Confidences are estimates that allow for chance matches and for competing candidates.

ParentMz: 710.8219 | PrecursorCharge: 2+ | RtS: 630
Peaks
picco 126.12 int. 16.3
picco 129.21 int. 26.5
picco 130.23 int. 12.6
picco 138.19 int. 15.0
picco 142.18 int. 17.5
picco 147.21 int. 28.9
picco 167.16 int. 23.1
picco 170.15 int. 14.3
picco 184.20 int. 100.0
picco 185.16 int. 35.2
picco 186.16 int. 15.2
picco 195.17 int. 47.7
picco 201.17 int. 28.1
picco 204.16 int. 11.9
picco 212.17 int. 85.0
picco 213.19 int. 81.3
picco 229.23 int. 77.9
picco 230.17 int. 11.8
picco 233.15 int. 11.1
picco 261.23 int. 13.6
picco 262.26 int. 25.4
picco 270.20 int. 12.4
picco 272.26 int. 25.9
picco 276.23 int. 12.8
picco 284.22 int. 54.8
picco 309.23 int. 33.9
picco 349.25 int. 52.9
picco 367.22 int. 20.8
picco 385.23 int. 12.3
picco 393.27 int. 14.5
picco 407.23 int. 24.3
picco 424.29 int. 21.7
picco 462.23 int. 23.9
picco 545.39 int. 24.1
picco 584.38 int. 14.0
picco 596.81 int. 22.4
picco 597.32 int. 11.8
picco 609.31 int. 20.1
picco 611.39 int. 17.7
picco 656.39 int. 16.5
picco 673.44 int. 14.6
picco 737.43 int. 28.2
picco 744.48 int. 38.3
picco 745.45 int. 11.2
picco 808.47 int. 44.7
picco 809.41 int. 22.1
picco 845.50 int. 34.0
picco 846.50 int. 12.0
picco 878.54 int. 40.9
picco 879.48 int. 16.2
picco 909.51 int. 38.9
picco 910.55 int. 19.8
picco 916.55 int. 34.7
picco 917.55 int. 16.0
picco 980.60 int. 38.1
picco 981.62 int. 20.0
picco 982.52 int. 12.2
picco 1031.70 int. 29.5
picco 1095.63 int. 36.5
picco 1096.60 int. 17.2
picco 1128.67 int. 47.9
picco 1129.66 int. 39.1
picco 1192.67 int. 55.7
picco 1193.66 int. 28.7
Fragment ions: y1 +K 147.21, y2 +D 262.26, y3 +S 349.25, y4 +L 462.23, y5 +M[Oxidation] 609.31, y6 +Q 737.43, y7 +A 808.47, y8 +T 909.51, y9 +A 980.60, y10 +D 1095.63, y11 +P 1192.67, y11 2+ 596.81, b2 +NN 229.23, y1-H2O 129.21, b2-NH3 212.17, b3-NH3 309.23, b4-NH3 424.29, a2 201.17, a7 656.39, y7 iso1 809.41, y8 iso1 910.55, y9 iso1 981.62, y10 iso1 1096.60, y11 iso1 1193.66
Peptide call: NNPDATAQM[Oxidation]LSDK [confident]
Elemental formula: C56H93N17O24S; Calculated monoisotopic mass: 1419.6300 Da; Explained intensity: 44%; Backbone bonds with an ion: 11 of 12; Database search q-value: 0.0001; Source protein: Stress-induced-phosphoprotein 1 (102656934, A0A7M7GZZ4); Residues: 159-171; Organism: Apis mellifera; Precursor neutral mass: 1419.629 Da; Order taken from the database: none

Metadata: Organism of origin: Apis mellifera. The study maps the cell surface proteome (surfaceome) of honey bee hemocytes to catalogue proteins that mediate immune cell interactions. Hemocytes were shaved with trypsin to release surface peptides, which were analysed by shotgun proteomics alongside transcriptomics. Conditions of this sample: material: hemocytes; extract: cell-surface tryptic shaving peptides. Cleaved with trypsin. Fragmentation was carried out by HCD, with Orbitrap Exploris 240 as the instrument. Expect fragment mass errors of up to 0.5 m/z.